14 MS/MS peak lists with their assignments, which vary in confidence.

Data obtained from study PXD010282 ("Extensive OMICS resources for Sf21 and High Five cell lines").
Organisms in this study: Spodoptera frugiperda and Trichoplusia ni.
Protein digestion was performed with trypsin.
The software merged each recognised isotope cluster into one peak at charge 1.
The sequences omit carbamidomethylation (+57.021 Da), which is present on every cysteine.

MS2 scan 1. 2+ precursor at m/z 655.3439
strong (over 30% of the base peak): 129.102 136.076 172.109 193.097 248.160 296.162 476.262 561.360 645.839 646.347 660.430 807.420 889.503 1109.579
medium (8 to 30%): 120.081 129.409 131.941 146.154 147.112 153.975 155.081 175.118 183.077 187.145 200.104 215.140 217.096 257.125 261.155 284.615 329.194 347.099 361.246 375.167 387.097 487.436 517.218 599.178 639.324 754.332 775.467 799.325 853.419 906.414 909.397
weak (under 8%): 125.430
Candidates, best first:
* QAGYNDVSLLTK as its M+1 isotope: almost certain
Fragment matches: imm. Y 136.076, y8 889.503, y2 248.160, y10 1109.579, parent-18^2+ 645.839, a2 172.109, y6 660.430, y1-18 129.102, y5 561.360, y1 147.112, internal LT-28 187.145, b2 200.104, internal LT 215.140, y7 775.467, y3 361.246, b3 257.125, b2-17 183.077

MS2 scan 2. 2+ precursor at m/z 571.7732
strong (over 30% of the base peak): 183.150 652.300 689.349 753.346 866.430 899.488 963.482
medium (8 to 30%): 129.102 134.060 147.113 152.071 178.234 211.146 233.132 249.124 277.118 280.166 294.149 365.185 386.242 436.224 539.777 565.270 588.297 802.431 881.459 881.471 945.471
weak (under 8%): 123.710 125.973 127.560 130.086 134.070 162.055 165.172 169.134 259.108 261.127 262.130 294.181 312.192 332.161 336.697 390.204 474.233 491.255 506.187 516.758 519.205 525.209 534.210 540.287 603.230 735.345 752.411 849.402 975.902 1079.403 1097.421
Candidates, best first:
* YP(ox)LTSEAAM(ox)K: less likely
Fragment matches: y7 753.346, y7-64 689.349, y8 866.430, y6 652.300, y8-64 802.431, b2 277.118, y6-64 588.297, a2 249.124, y2 294.149, y4 436.224, parent-64^2+ 539.777, y5 565.270, y1-18 129.102, y1 147.113, y3 365.185, b8 849.402, y1-17 130.086, y7-18 735.345, b3 390.204, b2-18 259.108, b4 491.255

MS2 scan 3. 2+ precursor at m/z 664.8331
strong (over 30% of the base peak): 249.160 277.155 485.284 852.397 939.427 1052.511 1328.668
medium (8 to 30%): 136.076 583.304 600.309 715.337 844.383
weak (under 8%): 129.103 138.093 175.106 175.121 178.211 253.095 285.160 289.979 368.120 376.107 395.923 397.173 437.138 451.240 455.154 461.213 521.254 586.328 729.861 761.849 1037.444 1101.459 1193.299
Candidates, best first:
* YLLSHDDPNVR: almost certain
Fragment matches: y4 485.284, y8 939.427, y9 1052.511, y7 852.397, parent 1328.668, a2 249.160, b2 277.155, y6 715.337, imm. Y 136.076, b7 844.383, y5 600.309, y10^2+ 583.304, internal HDD 368.120, y1 175.121, internal SHDD 455.154, y8-18^2+ 461.213, internal HD 253.095

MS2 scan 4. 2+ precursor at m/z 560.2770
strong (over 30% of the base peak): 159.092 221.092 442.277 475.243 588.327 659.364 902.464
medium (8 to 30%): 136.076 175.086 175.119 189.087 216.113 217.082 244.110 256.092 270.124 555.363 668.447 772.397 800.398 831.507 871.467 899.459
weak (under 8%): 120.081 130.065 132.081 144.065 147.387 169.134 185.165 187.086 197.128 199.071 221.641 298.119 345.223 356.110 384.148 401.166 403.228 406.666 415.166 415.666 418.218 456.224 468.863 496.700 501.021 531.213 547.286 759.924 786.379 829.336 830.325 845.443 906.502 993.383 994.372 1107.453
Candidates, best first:
* DTGWALGGWR as its M+1 isotope: almost certain
Fragment matches: y6 659.364, y5 588.327, y4 475.243, y8 902.464, imm. W 159.092, a2 189.087, y1 175.119, b3-18 256.092, internal GW-28 216.113, internal GW 244.110, b2 217.082, y7 845.443, b2-18 199.071, y3 418.218

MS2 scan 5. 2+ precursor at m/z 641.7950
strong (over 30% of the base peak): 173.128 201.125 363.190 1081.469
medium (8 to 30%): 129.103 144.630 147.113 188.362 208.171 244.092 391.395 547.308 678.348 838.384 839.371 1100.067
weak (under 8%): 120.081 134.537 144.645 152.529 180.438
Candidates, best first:
* SLDQCMAISEK as its M+1 isotope: almost certain
Fragment matches: a2 173.128, y9 1081.469, y3 363.190, b2 201.125, y7 838.384, y5 547.308, y1 147.113, y6 678.348, internal DQ 244.092, y1-18 129.103

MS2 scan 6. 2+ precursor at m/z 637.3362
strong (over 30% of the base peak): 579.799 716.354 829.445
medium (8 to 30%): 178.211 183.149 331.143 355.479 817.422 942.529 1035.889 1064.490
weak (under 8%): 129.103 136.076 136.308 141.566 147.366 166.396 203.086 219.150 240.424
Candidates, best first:
* AMQILPDVETR as its M+1 isotope: highly likely
Fragment matches: y6 716.354, y7 829.445, b3 331.143, y8 942.529, b2 203.086

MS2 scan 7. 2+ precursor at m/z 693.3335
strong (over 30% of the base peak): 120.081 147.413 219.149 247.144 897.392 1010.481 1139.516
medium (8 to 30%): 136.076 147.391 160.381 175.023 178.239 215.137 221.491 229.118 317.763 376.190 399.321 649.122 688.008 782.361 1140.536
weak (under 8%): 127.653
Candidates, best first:
* FVELDSSQAFN(deam)K: more likely than not
* FVELDSSQ(deam)AFNK: less likely
The doubt is over which residue is modified.
Fragment matches for the leading candidate: a2 219.149, y10 1139.516, imm. F 120.081, y9 1010.481, y8 897.392, b2 247.144, b3 376.190, y7 782.361, internal VE 229.118

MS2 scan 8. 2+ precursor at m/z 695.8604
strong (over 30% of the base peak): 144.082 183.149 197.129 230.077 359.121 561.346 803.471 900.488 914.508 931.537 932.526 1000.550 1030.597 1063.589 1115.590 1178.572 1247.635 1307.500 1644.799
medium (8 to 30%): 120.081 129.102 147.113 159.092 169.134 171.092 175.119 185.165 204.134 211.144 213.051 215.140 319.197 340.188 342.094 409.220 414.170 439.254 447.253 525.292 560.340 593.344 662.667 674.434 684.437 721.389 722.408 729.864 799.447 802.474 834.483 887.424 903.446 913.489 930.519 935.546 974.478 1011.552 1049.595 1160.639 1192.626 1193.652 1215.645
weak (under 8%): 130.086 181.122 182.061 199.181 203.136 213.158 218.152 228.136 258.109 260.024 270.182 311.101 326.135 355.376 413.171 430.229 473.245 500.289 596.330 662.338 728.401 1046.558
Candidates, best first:
* DNEVQELLQTAK as its M+3 isotope: almost certain
Fragment matches: b3 359.121, b2 230.077, y7 13C 803.471, y5 13C 561.346, b3-17 342.094, y3 319.197, y8-17 913.489, y1 147.113, y4 447.253, y1-18 129.102, b2-17 213.051, y5 560.340, y7 802.474, y8 930.519, y4-17 430.229, y1-17 130.086, y2 218.152

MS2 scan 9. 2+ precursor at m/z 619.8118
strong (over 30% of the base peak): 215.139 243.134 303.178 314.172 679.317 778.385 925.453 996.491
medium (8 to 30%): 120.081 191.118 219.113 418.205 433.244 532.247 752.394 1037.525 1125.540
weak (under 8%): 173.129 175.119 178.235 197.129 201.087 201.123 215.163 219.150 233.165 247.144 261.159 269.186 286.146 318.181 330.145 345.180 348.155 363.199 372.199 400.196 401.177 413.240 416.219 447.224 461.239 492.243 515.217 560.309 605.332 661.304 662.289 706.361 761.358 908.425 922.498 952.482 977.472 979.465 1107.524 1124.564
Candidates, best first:
* LEAFVFNN(deam)GAR: almost certain
Fragment matches: y6 679.317, y9 996.491, y7 778.385, b2 243.134, y8 925.453, y3 303.178, a2 215.139, b3 314.172, y5 532.247, y10 1125.540, y4 418.205, internal AF 219.113, imm. F 120.081, a4 433.244, internal AF-28 191.118, internal EAF 348.155, y6-17 662.289, internal FV-28 219.150, y1 175.119, b4 461.239, internal AFV 318.181, y5-17 515.217, internal FV 247.144, y4-18 400.196, y9-17 979.465, internal EAFV 447.224, internal EA 201.087, y10-18 1107.524, y4-17 401.177, y7-17 761.358, y8-17 908.425, b5 560.309, internal EAF-18 330.145

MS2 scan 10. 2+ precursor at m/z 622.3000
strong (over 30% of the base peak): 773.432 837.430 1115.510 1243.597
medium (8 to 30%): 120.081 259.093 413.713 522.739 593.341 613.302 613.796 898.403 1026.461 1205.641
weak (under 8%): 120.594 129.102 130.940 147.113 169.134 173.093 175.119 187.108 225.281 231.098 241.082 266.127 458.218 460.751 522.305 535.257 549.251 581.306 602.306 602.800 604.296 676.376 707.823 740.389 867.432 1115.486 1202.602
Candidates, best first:
* EEFPM(ox)ATVFR as its M+1 isotope: highly likely
Fragment matches: y7 837.430, y7-64 773.432, imm. F 120.081, b2 259.093, y5 593.341, y6-64 676.376, a2 231.098, y4 522.305, b2-18 241.082, y1 175.119

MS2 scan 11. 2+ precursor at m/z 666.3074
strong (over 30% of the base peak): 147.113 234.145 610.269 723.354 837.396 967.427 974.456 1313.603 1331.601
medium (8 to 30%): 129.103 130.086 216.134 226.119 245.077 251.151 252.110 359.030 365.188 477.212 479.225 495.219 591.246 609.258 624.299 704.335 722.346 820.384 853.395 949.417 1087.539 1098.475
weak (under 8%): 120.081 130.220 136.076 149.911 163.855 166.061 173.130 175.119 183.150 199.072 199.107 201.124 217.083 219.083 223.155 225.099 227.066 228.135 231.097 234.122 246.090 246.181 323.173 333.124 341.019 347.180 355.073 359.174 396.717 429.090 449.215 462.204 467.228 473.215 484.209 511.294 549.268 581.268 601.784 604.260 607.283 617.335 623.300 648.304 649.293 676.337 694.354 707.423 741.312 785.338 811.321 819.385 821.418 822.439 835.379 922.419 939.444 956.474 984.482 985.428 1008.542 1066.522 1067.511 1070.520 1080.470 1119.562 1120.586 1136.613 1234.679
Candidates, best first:
* EDIHNLMNMSK: almost certain
Fragment matches: y8 974.456, y7 837.396, parent 1331.601, y2 234.145, y6 723.354, y5 610.269, b8 967.427, y1 147.113, y9 1087.539, y4 479.225, b4 495.219, y1-18 129.103, y3 365.188, b7 853.395, b6 722.346, b8-18 949.417, b5-18 591.246, b5 609.258, y1-17 130.086, b2 245.077, b6-18 704.335, internal IH 251.151, b9 1098.475, y2-18 216.134, b4-18 477.212, internal HN 252.110, b2-18 227.066, b7-18 835.379, y9-17 1070.520, a6 694.354, y7-18 819.385, internal MN 246.090, internal NLM 359.174, a5 581.268, a4 467.228, b9-18 1080.470, internal NMS 333.124, internal NLMN 473.215, internal IH-28 223.155, y4-17 462.204, a2 217.083, y10^2+ 601.784, internal NL 228.135

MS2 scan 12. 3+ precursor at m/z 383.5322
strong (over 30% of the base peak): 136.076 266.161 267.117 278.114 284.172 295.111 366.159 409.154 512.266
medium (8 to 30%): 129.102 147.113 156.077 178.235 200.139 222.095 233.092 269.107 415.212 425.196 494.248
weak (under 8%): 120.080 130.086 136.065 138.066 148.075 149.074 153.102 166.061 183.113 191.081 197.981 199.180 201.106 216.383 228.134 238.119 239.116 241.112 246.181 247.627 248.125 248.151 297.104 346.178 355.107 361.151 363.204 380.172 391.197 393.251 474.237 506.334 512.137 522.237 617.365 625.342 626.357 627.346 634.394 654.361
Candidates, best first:
* MYNILPMHK as its M+2 isotope: almost certain
Fragment matches: b3 409.154, y4 512.266, y2 284.172, a2 267.117, b2 295.111, y2-18 266.161, imm. Y 136.076, internal YN 278.114, internal PMH 366.159, internal NI-28 200.139, internal MH 269.107, y3 415.212, y1-18 129.102, y1 147.113, internal NI 228.134, b4 522.237, y1-17 130.086, internal YNI 391.197, y4-17^2+ 248.125, internal MH-28 241.112

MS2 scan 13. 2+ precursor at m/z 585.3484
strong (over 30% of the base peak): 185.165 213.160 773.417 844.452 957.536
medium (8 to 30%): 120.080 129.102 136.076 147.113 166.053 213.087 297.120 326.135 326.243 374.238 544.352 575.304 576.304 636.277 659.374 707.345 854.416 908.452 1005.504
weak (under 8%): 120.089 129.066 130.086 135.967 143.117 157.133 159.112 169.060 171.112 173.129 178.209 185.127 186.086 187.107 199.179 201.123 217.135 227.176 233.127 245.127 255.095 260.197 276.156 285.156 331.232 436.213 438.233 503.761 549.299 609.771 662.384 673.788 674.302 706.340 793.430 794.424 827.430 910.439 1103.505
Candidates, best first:
* VLIANN(deam)GIGAVK: almost certain
Fragment matches: y9 844.452, y10 957.536, b2 213.160, a2 185.165, y8 773.417, y7 659.374, y1 147.113, y6 544.352, y4 374.238, y1-18 129.102, b3 326.243, internal IA-28 157.133, y9-17 827.430, internal GI-28 143.117, y1-17 130.086, internal IA 185.127, internal LI-28 199.179, internal GI 171.112, internal LI 227.176, internal AN 186.086, internal GA 129.066

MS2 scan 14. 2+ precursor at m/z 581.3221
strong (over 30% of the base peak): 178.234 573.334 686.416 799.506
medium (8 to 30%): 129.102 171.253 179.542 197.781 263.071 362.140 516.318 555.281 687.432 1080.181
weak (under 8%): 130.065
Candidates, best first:
* VDM(ox)LLGELVR as its M+1 isotope: highly likely
Fragment matches: y5 573.334, y6 686.416, y7 799.506, b3 362.140, internal DM(ox) 263.071, y4 516.318